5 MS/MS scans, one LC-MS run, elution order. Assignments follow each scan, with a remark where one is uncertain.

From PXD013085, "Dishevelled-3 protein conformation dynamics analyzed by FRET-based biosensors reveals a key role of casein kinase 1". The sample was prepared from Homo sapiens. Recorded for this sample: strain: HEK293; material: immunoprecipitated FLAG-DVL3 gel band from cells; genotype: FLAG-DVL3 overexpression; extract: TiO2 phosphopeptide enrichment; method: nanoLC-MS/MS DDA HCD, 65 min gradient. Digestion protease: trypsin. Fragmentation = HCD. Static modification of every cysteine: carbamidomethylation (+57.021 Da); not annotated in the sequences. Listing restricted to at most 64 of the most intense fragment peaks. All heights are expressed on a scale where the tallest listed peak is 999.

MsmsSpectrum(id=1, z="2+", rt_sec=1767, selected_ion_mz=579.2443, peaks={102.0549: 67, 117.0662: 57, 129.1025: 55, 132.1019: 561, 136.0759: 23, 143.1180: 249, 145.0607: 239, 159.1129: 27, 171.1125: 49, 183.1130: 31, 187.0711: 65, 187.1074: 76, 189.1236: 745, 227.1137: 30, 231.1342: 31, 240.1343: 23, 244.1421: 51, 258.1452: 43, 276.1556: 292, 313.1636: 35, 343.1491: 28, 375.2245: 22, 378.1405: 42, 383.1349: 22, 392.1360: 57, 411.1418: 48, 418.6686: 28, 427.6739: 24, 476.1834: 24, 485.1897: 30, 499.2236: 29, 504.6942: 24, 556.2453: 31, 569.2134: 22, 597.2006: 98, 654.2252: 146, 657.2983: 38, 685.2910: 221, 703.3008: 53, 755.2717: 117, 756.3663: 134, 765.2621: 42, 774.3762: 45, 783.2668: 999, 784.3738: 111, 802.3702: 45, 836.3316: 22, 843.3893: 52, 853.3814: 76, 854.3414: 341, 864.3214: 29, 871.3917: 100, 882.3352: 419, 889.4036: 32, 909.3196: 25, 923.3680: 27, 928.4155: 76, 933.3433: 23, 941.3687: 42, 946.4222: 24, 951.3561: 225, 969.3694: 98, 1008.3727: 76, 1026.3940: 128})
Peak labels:
- 102.05: immonium E
- 117.07: internal SG-28
- 132.10: y1
- 145.06: internal SG
- 159.11: internal VS-28
- 171.11: y2-18
- 187.07: internal GE
- 187.11: internal VS
- 189.12: y2
- 227.11: b2-17
- 244.14: b2
- 258.15: y3-18
- 276.16: y3
- 313.16: b3-98
- 343.15: b7-98^2
- 375.22: y4
- 383.13: b7-18^2
- 392.14: b7^2
- 411.14: b3
- 476.18: b9-18^2
- 485.19: b9^2
- 499.22: b5-98
- 504.69: b10-18^2
- 556.25: b6-98
- 597.20: b5
- 654.23: b6
- 685.29: b7-98
- 755.27: a7
- 765.26: b7-18
- 783.27: b7
- 854.34: a8
- 864.32: b8-18
- 871.39: b9-98
- 882.34: b8
- 928.42: b10-98
- 941.37: a9
- 951.36: b9-18
- 969.37: b9
- 1008.37: b10-18
- 1026.39: b10
Peptide call: SRS[+79.9663]GEGEVSGL
Assignment confidence: firm, 98%
Close rivals: none
Error: -1.8 ppm
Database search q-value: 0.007
Residues the ladder does not order: S1-R2, G4-E5

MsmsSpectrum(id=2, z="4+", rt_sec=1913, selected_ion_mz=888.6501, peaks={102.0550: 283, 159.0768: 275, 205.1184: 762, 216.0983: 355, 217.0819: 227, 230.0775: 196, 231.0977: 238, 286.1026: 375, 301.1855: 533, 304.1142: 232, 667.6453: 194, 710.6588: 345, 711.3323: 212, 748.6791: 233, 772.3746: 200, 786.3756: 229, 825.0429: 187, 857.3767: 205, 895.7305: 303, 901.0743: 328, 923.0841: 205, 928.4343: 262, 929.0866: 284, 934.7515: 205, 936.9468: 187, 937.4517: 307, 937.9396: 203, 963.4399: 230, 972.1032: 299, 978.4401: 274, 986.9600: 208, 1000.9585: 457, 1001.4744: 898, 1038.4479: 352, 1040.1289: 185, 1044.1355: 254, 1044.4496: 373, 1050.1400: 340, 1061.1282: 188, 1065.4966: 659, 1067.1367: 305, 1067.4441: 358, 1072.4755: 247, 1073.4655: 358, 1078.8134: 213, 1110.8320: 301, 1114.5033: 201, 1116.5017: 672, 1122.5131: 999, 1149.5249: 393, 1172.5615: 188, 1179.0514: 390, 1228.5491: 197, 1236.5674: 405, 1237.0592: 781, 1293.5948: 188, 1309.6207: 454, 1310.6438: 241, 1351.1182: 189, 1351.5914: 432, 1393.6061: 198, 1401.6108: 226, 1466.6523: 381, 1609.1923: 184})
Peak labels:
- 102.06: immonium E
- 159.08: b2
- 205.12: y2
- 216.10: b3
- 217.08: internal DT
- 230.08: internal DN
- 231.10: internal TE
- 286.10: internal TDS-18
- 304.11: internal TDS
- 667.65: b21^3
- 710.66: b22^3
- 748.68: b23^3
- 772.37: b15^2
- 786.38: b24^3
- 901.07: b27^3
- 928.43: b20-17^2
- 934.75: b28^3
- 936.95: b20^2
- 937.45: b20^2+i
- 1000.96: b21^2
- 1065.50: b22^2
- 1073.47: y21^2
- 1078.81: b32^3
- 1116.50: b33^3
- 1122.51: b23^2
- 1149.52: b34^3
- 1172.56: b12
- 1179.05: b24^2
- 1236.57: b25^2
- 1237.06: b25^2+i
- 1293.59: b26^2
- 1309.62: b13
- 1351.12: b27^2
- 1401.61: b28^2
- 1609.19: b32-17^2
Peptide call: TGGIGDSRPPSFHPHAGGGSQENLDNDTETDSLVS
Assignment confidence: firm, 99%
Close rivals: none
Error: -3.4 ppm
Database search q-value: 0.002
Residues the ladder does not order: T1-G2, I4-F12, A16-S20, E29-S32

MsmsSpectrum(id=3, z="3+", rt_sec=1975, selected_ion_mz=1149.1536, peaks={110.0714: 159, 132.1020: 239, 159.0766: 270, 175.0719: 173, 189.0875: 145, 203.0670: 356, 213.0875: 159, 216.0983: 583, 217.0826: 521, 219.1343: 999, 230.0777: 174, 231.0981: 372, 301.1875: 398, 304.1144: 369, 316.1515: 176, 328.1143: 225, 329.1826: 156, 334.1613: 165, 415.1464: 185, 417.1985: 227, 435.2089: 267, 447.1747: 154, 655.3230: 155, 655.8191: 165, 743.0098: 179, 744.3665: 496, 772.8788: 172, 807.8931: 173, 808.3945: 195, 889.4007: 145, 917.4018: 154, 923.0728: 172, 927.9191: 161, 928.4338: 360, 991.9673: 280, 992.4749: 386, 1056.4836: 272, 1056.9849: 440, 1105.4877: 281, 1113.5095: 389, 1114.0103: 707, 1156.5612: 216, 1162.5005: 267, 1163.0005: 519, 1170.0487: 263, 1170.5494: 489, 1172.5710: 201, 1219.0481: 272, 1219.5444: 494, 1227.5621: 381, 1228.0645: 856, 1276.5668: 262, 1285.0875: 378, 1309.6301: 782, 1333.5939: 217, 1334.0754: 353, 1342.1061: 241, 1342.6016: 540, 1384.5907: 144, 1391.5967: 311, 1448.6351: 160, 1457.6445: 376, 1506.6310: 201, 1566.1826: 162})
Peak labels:
- 110.07: immonium H
- 132.10: y1
- 159.08: b2
- 175.07: internal DS-28
- 189.09: internal DT-28
- 203.07: internal DS
- 213.09: internal TE-18
- 216.10: b3
- 217.08: internal DT
- 219.13: y2
- 230.08: internal DN
- 231.10: internal TE
- 301.19: a4
- 304.11: internal TDS
- 316.15: y3-18
- 329.18: b4
- 334.16: y3
- 417.20: y4-18
- 435.21: y4
- 447.17: internal DTET
- 655.32: b13^2
- 655.82: b13^2+i
- 744.37: b8
- 807.89: b16^2
- 808.39: b16^2+i
- 991.97: b21-98^2
- 992.47: b21-98^2+i
- 1056.48: b22-98^2
- 1056.98: b22-98^2+i
- 1113.51: b23-98^2
- 1114.01: b23-98^2+i
- 1162.50: b23^2
- 1163.00: b23^2+i
- 1170.05: b24-98^2
- 1170.55: b24-98^2+i
- 1172.57: b12
- 1219.05: b24^2
- 1219.54: b24^2+i
- 1227.56: b25-98^2
- 1228.06: b25-98^2+i
- 1309.63: b13
- 1342.11: b27-98^2
- 1342.60: b27-98^2+i
Peptide call: TGGIGDSRPPSFHPHAGGGS[+79.9663]QENLDNDTETDSL
Assignment confidence: firm, 99%
Close rivals: none
Error: -3.0 ppm
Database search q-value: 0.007
Residues the ladder does not order: T1-G2, G5-R8, P9-F12, P14-A16, G17-N23, D25-E29

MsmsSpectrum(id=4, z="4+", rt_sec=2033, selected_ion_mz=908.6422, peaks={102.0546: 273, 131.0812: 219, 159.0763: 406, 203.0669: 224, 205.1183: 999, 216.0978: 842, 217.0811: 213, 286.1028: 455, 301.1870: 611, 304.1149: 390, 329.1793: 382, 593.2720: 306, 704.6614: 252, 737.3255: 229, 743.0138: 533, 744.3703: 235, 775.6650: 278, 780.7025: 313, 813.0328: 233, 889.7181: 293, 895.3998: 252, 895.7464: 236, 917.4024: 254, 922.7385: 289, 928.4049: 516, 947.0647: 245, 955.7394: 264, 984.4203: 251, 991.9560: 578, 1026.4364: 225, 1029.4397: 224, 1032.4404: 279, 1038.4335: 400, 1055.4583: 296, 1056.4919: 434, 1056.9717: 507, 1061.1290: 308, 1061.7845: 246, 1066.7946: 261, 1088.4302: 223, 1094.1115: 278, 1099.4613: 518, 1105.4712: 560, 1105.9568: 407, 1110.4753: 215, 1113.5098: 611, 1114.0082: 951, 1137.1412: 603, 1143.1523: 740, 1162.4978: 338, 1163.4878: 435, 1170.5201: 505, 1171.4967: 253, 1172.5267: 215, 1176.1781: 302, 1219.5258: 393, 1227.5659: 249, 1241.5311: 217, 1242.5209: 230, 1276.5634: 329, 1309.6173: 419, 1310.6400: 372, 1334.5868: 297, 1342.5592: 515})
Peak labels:
- 102.05: immonium E
- 131.08: a2
- 159.08: b2
- 205.12: y2
- 216.10: b3
- 286.10: internal TDS-18
- 301.19: a4
- 304.11: internal TDS
- 329.18: b4
- 737.33: b22^3
- 744.37: b8
- 813.03: b24^3
- 991.96: b21-98^2
- 1032.44: b21-17^2
- 1056.49: b22-98^2
- 1105.47: b22^2
- 1113.51: b23-98^2
- 1114.01: b23-98^2+i
- 1143.15: b33^3
- 1162.50: b23^2
- 1176.18: b34^3
- 1227.57: b25-98^2
- 1276.56: b25^2
- 1309.62: b13
Peptide call: TGGIGDSRPPSFHPHAGGGS[+79.9663]QENLDNDTETDSLVS
Assignment confidence: fair, 80%
Close rivals: TGGIGDSRPPS[+79.9663]FHPHAGGGSQENLDNDTETDSLVS (speculative, 5%)

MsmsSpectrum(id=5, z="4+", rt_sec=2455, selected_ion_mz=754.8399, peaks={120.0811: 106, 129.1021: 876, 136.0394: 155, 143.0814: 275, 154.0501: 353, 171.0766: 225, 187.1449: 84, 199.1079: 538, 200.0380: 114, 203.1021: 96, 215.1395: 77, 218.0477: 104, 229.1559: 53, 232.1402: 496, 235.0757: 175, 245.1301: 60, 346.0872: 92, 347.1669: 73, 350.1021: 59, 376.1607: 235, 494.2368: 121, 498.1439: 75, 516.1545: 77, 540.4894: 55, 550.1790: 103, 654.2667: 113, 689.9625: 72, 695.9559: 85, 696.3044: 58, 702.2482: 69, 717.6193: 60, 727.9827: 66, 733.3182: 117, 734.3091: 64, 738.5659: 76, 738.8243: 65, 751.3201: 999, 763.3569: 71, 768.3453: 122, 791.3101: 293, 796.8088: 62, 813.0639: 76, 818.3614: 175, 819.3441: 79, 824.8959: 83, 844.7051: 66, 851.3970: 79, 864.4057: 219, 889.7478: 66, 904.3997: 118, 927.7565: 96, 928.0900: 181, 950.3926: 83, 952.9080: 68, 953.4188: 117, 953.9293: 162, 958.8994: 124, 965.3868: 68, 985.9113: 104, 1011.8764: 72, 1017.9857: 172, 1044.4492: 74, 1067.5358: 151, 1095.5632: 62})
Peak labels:
- 120.08: immonium F
- 171.08: b2-64
- 232.14: y2
- 235.08: b2
- 347.17: y3
- 350.10: b3
- 376.16: y6^2
- 494.24: y4
- 654.27: y5
- 751.32: y6
- 864.41: y7
- 889.75: y23^3
- 928.09: y24^3
Peptide call: SM[+15.9949]DQDFGVVKEEISDDNARLPCFN[+0.9840]GR
Assignment confidence: good, 90%
Close rivals: none
Error: -1.1 ppm
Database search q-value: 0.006
Residues the ladder does not order: S1-M2, Q4-R19, G25-R26